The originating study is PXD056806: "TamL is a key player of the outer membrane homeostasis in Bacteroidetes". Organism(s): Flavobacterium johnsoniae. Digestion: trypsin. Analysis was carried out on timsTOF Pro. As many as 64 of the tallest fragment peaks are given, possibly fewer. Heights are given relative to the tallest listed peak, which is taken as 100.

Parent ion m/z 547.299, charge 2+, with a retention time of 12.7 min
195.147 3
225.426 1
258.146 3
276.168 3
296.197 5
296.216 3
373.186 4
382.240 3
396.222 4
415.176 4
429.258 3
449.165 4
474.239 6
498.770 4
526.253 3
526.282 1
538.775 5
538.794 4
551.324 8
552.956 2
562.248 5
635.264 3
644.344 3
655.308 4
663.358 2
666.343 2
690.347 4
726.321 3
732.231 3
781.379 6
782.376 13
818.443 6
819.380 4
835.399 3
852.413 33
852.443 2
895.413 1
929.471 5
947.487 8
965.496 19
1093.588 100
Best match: KLADDFKEK
Chance of being right: 0.99
PTMs: none
Calculated monoisotopic mass: 1092.5815 Da
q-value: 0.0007
From protein: Cell division protein FtsX (ftsX, A5FMG4)
Species: Flavobacterium johnsoniae
Measured neutral mass: 1092.583 Da
Order taken from the database: none
Peak labels: 1093.588 = precursor, 852.413 = y_7, 965.496 = y_8, 551.324 = y_4, 947.487 = b_8, 474.239 = b_8^2+, 781.379 = y_6, 818.443 = b_7, 929.471 = b_8-H2O, 296.197 = b_3-NH3, 449.165 = int ADDF, 690.347 = b_6, 538.794 = precursor-NH3^2+, 835.399 = y_7-NH3, 258.146 = y_2-H2O, 276.168 = y_4^2+, 526.253 = b_5-NH3, 666.343 = y_5